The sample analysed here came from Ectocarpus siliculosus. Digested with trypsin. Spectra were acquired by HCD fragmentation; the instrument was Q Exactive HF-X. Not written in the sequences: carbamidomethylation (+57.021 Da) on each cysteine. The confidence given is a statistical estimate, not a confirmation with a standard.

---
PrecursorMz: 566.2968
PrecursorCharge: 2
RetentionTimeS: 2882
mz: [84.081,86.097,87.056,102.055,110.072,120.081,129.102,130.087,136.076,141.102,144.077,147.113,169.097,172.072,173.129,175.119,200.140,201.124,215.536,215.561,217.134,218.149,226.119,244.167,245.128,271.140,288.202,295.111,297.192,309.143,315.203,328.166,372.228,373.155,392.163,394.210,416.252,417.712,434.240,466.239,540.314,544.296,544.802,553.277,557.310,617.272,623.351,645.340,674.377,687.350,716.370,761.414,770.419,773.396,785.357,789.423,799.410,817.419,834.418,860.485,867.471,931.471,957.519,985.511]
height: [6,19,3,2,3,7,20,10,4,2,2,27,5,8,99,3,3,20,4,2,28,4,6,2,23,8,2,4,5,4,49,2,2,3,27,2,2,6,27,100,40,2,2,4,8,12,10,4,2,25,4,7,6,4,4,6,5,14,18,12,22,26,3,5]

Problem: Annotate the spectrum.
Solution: {"147.113": "y(1) +K", "218.149": "y(2) +A", "315.203": "y(3) +P", "540.314": "y(5) +PQ", "687.350": "y(6) +M(ox)", "834.418": "y(7) +F", "417.712": "y(7)(2+)", "931.471": "y(8) +P", "466.239": "y(8)(2+)", "201.124": "b(2) +SL", "129.102": "y(1)-H2O", "130.087": "y(1)-NH3", "200.140": "y(2)-H2O", "297.192": "y(3)-H2O", "623.351": "y(6)-CH4SO", "770.419": "y(7)-CH4SO", "867.471": "y(8)-CH4SO", "434.240": "y(8)-CH4SO(2+)", "173.129": "a(2)", "141.102": "internal-PA-CO", "169.097": "internal-PA", "217.134": "internal-PF-CO", "226.119": "internal-PQ", "245.128": "internal-PF", "295.111": "internal-FM(ox)", "373.155": "internal-M(ox)PQ", "392.163": "internal-PFM(ox)", "394.210": "internal-PQPA", "617.272": "internal-PFM(ox)PQ", "84.081": "imm(K-NH3)", "86.097": "imm(L/I)", "120.081": "imm(F)"}

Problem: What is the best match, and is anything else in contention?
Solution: SLPFM(ox)PQPAK
Confidence: 0.99

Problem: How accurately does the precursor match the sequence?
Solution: Taking 566.2970 as the calculated m/z, the error equals -0.3 ppm.

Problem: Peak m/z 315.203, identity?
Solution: You are looking at y(3) at m/z 315.203, which corresponds to the last 3 residues (PAK), charge 1+.